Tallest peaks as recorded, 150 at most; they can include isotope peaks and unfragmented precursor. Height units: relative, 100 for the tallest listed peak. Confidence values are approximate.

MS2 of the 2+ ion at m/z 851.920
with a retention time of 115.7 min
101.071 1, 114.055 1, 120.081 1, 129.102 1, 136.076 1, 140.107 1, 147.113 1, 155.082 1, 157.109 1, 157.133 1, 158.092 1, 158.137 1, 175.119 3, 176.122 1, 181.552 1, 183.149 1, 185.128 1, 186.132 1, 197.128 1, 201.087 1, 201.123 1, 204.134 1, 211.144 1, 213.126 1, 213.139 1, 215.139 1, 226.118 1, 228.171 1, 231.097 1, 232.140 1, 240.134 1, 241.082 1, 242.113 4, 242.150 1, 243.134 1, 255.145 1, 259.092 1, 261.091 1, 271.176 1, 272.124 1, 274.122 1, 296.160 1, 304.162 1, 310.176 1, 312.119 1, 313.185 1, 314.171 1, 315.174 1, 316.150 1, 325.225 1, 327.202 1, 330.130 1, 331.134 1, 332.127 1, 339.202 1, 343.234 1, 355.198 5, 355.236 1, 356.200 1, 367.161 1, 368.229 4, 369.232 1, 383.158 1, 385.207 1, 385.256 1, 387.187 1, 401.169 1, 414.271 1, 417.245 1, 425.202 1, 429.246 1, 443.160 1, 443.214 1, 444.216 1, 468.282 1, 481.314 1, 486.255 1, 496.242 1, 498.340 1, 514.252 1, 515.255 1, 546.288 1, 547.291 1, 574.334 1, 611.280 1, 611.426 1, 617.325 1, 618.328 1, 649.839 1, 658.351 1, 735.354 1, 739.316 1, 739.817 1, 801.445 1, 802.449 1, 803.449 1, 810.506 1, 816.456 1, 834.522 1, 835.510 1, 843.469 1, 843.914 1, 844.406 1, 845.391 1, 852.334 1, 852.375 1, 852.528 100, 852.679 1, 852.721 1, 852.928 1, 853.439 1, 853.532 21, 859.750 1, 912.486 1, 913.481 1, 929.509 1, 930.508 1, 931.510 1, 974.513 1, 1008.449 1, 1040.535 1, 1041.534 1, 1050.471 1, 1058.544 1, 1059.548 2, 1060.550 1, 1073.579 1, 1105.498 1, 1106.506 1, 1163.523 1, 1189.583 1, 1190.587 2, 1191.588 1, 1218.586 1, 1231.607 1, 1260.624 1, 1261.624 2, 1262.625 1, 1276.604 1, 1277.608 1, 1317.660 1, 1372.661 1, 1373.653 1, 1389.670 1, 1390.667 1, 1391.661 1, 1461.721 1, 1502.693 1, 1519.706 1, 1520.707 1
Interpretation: ALEEAMEQK[Propionyl]AELER
Assignment confidence: fairly confident, 90%
Formula: C71H119N19O27S | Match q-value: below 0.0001 | Source protein: Myosin-9 (MYH9, P35579) | Residues: 1484-1497 | Measured neutral mass: 1701.825 Da | Order not shown by the fragments: A1-L2
Interpreted peaks: {"175.12": "y1", "157.13": "a2", "185.13": "b2", "1058.54": "y8", "930.51": "y7 13C", "617.33": "y5", "801.45": "y6", "929.51": "y7", "802.45": "y6 13C", "1189.58": "y9", "417.25": "y3", "546.29": "y4", "314.17": "b3", "330.13": "EEA internal", "1260.62": "y10", "618.33": "y5 13C", "304.16": "y2", "312.12": "EEA-H2O internal", "443.21": "b4", "931.51": "y7 13C2", "514.25": "b5", "547.29": "y4 13C", "486.26": "a5", "186.13": "b2 13C", "912.49": "y7-NH3", "1389.67": "y11", "444.22": "b4 13C", "515.26": "b5 13C", "803.45": "y6 13C2", "331.13": "EEA internal 13C", "385.21": "K[Propionyl]AE internal", "158.14": "a2 13C", "296.16": "b3-H2O", "332.13": "EAM internal", "315.17": "b3 13C", "176.12": "y1 13C", "1040.54": "y8-H2O", "101.07": "immonium Q", "158.09": "y1-NH3", "157.11": "y1-H2O", "496.24": "b5-H2O", "425.20": "b4-H2O"}

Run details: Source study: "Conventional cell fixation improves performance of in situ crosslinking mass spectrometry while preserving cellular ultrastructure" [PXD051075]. Organisms in this study: Escherichia coli and Homo sapiens. Sample details: strain: A549; material: cells; treatment: no fixation; dose: 1 mM labeling reagent; time: 30 min labeling; medium: Ham's F-12K with 10% FBS. Digestion was done with trypsin. MS/MS on Orbitrap Eclipse, fragmentation by HCD.